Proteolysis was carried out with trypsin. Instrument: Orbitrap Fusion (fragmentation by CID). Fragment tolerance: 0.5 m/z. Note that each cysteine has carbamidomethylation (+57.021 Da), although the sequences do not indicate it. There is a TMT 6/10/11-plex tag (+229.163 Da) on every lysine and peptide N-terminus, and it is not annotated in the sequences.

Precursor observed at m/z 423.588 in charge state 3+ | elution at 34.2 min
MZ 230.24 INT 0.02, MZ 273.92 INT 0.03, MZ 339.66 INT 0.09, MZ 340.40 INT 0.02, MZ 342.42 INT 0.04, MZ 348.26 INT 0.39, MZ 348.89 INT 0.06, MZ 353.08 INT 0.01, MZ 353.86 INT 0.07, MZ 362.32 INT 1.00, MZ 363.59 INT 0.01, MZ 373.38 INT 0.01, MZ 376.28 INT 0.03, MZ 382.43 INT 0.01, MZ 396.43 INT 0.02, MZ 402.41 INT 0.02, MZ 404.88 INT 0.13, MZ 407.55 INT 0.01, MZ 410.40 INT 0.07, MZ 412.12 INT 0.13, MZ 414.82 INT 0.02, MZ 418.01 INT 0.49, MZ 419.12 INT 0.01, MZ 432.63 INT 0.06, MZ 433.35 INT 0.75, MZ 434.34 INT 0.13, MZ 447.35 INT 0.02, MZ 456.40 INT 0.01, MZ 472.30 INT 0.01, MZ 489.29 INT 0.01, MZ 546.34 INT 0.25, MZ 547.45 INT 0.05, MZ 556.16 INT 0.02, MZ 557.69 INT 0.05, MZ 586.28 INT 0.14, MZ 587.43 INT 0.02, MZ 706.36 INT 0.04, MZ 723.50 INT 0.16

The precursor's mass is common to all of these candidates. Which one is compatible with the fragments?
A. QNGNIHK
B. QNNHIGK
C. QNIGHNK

Candidate B.

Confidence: very strong, 99%
Annotation:
- y1, 376.28
- y2, 433.35
- y3, 546.34
- y4^2, 342.42
- b3, 586.28
- b4, 723.50
- b4^2, 362.32
- b4-17, 706.36
- y2 13C, 434.34
- y3 13C, 547.45
- b3 13C, 587.43